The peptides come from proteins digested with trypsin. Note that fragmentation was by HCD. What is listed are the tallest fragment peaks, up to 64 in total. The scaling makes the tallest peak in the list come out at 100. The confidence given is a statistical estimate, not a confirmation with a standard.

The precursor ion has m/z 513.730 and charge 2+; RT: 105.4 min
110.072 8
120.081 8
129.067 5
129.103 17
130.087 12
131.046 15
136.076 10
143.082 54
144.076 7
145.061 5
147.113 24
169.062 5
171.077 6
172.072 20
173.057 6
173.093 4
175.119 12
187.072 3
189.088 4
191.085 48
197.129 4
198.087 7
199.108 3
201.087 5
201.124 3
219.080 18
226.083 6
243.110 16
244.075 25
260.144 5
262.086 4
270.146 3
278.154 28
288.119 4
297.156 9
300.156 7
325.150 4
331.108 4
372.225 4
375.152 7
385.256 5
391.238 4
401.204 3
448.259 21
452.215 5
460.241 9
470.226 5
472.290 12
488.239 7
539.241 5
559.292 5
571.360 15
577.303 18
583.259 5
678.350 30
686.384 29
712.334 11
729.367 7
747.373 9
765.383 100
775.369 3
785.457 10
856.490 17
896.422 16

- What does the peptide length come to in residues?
  Residues: 9.

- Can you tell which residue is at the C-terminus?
  Lysine, K.

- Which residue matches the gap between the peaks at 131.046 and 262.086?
  Delta = 131.040; match: methionine (M) (residue mass 131.040).

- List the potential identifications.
  [Carbamyl]-SMSTEGLMK
Estimated confidence: fairly high

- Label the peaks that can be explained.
  y1-H2O 129.103
y1-NH3 130.087
b1 131.046
y1 147.113
b2-H2O 244.075
y2-H2O 260.144
b2 262.086
y2 278.154
internal TEG 288.119
internal EGL 300.156
b3-H2O 331.108
internal STEG 375.152
y3 391.238
internal TEGL 401.204
y4 448.259
y5-H2O 559.292
y5 577.303
y6 678.350
y7-H2O 747.373
y7 765.383
y8 896.422